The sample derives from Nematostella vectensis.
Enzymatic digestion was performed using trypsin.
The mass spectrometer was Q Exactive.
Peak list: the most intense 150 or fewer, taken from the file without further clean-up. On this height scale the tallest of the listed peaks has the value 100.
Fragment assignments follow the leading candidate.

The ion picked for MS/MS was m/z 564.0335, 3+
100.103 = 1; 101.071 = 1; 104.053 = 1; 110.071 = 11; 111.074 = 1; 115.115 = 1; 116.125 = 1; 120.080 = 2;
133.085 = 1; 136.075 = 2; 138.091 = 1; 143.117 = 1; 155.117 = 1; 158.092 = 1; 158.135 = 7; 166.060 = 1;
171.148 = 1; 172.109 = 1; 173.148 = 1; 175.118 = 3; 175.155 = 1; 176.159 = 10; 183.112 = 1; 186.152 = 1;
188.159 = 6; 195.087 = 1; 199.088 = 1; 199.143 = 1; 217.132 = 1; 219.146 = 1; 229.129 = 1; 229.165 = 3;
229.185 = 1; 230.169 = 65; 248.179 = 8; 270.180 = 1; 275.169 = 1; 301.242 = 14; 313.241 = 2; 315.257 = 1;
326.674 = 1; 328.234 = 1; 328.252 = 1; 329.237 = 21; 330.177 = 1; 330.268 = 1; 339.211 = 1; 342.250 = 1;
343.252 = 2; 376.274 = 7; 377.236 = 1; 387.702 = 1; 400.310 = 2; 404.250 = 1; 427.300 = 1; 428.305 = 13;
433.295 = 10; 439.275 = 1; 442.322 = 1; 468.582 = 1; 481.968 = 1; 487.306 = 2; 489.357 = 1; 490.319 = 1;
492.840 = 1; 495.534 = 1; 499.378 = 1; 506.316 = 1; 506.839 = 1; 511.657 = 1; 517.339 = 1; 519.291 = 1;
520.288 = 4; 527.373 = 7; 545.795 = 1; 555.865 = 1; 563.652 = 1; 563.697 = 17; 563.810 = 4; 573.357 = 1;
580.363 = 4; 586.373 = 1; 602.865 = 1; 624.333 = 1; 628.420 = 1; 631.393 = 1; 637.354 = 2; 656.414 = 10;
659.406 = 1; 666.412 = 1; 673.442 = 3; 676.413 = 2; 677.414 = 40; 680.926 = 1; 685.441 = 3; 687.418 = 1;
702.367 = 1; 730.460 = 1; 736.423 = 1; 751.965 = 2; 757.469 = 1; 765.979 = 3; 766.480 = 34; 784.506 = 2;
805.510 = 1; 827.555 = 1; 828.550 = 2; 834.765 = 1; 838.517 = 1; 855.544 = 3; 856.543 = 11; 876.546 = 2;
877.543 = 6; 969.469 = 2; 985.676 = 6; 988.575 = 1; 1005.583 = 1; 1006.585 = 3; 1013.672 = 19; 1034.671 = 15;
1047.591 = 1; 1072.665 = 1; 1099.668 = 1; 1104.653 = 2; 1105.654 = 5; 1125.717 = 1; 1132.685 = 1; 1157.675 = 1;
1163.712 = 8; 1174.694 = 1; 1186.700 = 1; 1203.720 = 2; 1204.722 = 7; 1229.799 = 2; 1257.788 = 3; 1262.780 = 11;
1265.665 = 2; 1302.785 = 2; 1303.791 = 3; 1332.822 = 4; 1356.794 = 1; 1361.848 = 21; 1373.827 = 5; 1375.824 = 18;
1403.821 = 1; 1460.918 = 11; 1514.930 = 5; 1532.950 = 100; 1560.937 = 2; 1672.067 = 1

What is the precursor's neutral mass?
That works out to 1689.079 Da: (m/z − 1.00728) × 3.

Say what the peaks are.
y1: 376.274
y2: 433.295
y3: 580.363
y4: 677.414
y4²⁺: 339.211
y5: 1034.671
y6: 1163.712
y7: 1262.780
y8: 1361.848
b1: 329.237
b2: 428.305
b3: 527.373
b4: 656.414
b5: 1013.672
b6²⁺: 555.865
b7: 1257.788
y4-H2O: 659.406
y6-H2O²⁺: 573.357
a1: 301.242
a2: 400.310
a3: 499.378
a4: 628.420
a5: 985.676
a7: 1229.799
int(VEK(tmt)): 586.373
int(VVEK(tmt)): 685.441
imm(F): 120.080
intact tag: 230.169

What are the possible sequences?
(tmt)-VVVEK(tmt)PFGK(tmt) (prob. 0.99)